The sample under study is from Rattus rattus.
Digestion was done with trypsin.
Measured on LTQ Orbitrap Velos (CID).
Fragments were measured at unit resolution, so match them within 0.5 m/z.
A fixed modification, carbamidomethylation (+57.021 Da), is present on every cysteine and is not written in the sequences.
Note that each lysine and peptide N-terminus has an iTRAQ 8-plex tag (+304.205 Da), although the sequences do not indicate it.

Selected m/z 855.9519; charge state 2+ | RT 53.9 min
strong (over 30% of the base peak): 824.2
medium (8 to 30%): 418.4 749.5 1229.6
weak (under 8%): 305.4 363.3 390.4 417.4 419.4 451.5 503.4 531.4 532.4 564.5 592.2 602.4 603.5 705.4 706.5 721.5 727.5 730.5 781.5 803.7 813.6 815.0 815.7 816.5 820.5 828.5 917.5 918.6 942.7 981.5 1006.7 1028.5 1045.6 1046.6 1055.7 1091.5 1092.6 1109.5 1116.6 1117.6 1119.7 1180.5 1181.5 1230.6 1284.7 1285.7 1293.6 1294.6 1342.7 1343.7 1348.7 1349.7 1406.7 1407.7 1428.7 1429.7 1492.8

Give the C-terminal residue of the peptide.
R, arginine.

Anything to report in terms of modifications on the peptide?
The answer is yes: oxidation on M5.

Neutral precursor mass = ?
Multiplying (m/z − 1.00728) by 2 gives a neutral mass of 1709.889 Da.

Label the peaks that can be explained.
363.3: y3
592.2: y5
705.4: y6
981.5: y8
1109.5: y9
1180.5: y10
1293.6: y11
418.4: b1
531.4: b2
602.4: b3
730.5: b4
1119.7: b7
1348.7: b9
419.4: b1+i
532.4: b2+i
603.5: b3+i
706.5: y6+i
1181.5: y10+i
1294.6: y11+i
1349.7: b9+i

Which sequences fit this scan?
1) LLAQM(ox)EINDSTR, confident

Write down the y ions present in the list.
y3, y5, y6, y8, y9, y10 and y11.

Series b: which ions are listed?
b1, b2, b3, b4, b7 and b9.

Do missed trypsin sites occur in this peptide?
No missed sites.

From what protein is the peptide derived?
Neurobeachin (Nbea, A0A8I6AP41, Rattus norvegicus), residues 2865 to 2876.